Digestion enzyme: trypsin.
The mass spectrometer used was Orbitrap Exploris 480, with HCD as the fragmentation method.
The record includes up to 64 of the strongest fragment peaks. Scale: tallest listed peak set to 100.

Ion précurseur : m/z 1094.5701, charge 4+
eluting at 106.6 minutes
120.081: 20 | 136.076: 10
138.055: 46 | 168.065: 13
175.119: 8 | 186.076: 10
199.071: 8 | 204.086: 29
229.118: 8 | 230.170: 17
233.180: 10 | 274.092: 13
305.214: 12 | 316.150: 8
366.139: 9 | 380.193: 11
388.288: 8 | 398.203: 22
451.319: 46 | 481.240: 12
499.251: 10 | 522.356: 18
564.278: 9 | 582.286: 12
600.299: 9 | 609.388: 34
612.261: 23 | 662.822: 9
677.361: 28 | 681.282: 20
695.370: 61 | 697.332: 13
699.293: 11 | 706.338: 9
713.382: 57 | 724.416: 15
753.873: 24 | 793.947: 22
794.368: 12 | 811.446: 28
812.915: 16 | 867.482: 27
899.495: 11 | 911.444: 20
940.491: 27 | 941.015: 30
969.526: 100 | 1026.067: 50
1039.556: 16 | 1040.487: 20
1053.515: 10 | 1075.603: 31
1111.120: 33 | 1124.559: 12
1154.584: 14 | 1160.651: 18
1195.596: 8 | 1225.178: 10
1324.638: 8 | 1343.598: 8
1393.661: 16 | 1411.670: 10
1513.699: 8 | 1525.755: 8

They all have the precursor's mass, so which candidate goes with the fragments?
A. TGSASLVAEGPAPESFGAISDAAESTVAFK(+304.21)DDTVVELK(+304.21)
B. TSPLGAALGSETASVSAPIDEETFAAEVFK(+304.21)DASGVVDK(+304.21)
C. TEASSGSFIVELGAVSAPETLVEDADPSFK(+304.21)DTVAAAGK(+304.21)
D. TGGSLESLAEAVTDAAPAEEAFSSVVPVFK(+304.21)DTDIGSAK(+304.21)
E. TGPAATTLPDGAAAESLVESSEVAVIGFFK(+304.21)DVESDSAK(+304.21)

E, that is, TGPAATTLPDGAAAESLVESSEVAVIGFFK(+304.21)DVESDSAK(+304.21). The counts of b and y ions that match are 1 for A, 1 for B, 1 for C, 4 for D and 26 for E.

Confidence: very high
Peak annotations: imm F = 120.081 | internal VE = 229.118 | tag ion = 305.214 | internal VES = 316.150 | b(5)-18 = 380.193 | b(5) = 398.203 | y(1) = 451.319 | b(6)-18 = 481.240 | b(6) = 499.251 | y(2) = 522.356 | b(7)-18 = 582.286 | b(7) = 600.299 | y(3) = 609.388 | b(8)-18 = 695.370 | b(8) = 713.382 | y(4) = 724.416 | y(9)^2 = 793.947 | y(5) = 811.446 | y(10)^2 = 867.482 | y(6) = 940.491 | y(11)^2 = 941.015 | y(12)^2 = 969.526 | y(13)^2 = 1026.067 | y(7) = 1039.556 | b(12) = 1053.515 | y(14)^2 = 1075.603 | y(15)^2 = 1111.120 | b(13) = 1124.559 | y(8) = 1154.584 | y(16)^2 = 1160.651 | b(14) = 1195.596 | y(17)^2 = 1225.178 | b(15) = 1324.638 | b(16)-18 = 1393.661 | b(16) = 1411.670